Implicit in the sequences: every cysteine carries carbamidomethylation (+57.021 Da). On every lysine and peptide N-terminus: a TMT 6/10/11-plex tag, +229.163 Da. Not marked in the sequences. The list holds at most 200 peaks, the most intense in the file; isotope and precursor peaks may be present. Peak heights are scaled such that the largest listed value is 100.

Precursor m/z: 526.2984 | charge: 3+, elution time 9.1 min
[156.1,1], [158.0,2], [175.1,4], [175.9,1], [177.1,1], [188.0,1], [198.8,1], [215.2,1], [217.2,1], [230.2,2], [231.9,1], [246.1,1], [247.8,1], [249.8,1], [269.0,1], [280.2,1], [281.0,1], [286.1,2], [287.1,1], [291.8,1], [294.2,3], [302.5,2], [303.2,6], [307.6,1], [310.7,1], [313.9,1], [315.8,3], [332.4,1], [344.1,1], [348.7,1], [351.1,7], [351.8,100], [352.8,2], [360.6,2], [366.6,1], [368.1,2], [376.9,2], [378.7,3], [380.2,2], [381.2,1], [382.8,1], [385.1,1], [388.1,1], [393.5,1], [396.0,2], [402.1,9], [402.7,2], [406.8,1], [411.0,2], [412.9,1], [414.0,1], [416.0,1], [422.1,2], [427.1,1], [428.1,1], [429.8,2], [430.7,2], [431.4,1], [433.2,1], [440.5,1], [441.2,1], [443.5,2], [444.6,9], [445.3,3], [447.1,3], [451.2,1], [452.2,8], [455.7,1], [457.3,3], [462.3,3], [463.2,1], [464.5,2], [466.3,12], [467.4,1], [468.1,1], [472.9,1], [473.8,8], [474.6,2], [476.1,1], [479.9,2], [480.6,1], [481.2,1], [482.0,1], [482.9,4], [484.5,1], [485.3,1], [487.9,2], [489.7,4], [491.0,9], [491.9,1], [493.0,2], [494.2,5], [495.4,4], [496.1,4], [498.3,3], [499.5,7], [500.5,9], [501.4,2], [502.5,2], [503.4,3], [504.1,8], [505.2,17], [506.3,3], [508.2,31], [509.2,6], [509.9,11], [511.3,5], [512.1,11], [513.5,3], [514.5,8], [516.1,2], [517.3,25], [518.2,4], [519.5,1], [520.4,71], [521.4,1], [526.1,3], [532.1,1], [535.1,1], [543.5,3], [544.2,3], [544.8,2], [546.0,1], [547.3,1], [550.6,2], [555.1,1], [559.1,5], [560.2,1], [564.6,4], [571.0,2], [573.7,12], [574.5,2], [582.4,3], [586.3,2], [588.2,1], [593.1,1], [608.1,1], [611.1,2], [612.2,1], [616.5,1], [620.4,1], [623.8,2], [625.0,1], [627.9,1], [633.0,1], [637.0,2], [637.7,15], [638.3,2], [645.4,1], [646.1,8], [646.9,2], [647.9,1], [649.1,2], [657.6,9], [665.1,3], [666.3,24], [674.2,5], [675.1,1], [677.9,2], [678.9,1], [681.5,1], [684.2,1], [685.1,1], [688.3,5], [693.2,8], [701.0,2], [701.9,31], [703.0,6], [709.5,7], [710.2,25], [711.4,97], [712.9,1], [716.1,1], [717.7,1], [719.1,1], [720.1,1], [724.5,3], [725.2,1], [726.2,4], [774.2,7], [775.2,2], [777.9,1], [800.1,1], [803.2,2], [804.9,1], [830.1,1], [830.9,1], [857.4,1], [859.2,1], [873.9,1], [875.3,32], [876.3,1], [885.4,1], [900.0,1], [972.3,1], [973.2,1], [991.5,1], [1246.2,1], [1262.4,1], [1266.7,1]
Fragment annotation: y1 175.1, y3 303.2, y6 646.1, y8 875.3, b2^2 351.8, b3^2 402.1, b4^2 466.3, b5^2 509.9, b6^2 573.7, b7^2 637.7, b8^2 666.3, b9^2 701.9, b8-H2O^2 657.6, b9-H2O^2 693.2, p-H2O^3 520.4, y6+i 646.9, y8+i 876.3
Candidates:
- KDTQSQQGAR	secure
Error: -0.1 ppm; Bond coverage: 8 of 9; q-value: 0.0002; Organism: Mus musculus

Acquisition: The sample comes from Mus musculus. Protein digestion was performed with trypsin. Dissociation method: CID. Fragment masses are of low resolution, good to about 0.5 m/z.